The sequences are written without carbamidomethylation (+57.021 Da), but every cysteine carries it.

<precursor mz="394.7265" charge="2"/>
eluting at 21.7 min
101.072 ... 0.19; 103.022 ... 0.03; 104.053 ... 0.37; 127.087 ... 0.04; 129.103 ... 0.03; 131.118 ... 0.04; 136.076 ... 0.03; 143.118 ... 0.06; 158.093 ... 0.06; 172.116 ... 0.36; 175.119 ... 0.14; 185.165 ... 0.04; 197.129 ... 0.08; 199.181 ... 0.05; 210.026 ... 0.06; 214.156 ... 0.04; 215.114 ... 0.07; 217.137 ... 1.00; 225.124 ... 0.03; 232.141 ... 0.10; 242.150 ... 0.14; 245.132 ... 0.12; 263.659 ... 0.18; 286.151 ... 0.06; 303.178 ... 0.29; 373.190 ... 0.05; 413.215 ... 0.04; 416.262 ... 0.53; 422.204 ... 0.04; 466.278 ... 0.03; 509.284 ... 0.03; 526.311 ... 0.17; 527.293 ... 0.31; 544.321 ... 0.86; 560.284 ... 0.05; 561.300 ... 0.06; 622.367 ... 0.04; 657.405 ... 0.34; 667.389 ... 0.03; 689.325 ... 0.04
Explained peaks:
217.137: a2
544.321: y5
416.262: y4
104.053: imm. M
657.405: y6
527.293: y5-NH3
303.178: y3
101.072: imm. Q
242.150: LQ internal
175.119: y1
245.132: b2
232.141: y2
215.114: y2-NH3
286.151: y3-NH3
158.093: y1-NH3
373.190: b3
214.156: LQ-CO internal
First choice: MLQLAGR
Confidence: high
Modified residues: none
Calculated monoisotopic mass: 787.4374 Da
Mass error: +1.3 ppm
Share of listed intensity explained: 75%
Cleavages seen: 6 of 6
From protein: Epiplakin (EPPK1, P58107)
Protein's organism: Homo sapiens
Cleavage: one end was not made by the enzyme
Order not fixed by the main ion series: none

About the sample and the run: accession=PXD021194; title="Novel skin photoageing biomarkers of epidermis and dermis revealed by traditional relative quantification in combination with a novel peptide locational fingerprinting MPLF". Sample source (organism): Homo sapiens. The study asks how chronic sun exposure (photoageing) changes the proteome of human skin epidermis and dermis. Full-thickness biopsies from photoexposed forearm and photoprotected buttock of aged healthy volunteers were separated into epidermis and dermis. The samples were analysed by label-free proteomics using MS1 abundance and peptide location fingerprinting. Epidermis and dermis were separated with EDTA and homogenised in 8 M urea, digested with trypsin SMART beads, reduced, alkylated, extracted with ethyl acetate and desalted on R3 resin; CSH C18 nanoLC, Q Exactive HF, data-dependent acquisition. Conditions of this sample: material: skin epidermis. Proteolysis: trypsin. Fragmentation used: HCD.